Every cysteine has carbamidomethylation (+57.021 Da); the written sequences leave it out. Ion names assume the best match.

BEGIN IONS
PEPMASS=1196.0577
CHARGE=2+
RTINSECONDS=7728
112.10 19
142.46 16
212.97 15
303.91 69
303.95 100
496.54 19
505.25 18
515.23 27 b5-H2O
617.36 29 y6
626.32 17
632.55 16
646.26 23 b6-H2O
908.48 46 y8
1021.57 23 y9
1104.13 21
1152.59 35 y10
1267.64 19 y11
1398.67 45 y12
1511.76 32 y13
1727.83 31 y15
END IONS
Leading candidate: SGTTWMSEIMDMIYQGGKLDK, probability 90%
Calculated mass: 2390.0956 Da
Matched intensity: 50%
Cleavages seen: 8 of 20
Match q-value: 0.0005
Taxon: Mus musculus
Observed mass: 2390.101 Da
Residues the ladder does not order: S1-M6, S7-E8, Y14-Q15, G16-K21

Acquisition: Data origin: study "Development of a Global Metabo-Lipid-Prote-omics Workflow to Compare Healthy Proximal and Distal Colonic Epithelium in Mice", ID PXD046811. Species: Mus musculus. Recorded for this sample: genotype: wild type; health: healthy. Proteolysis: trypsin. Instrument: Q Exactive HF-X, HCD.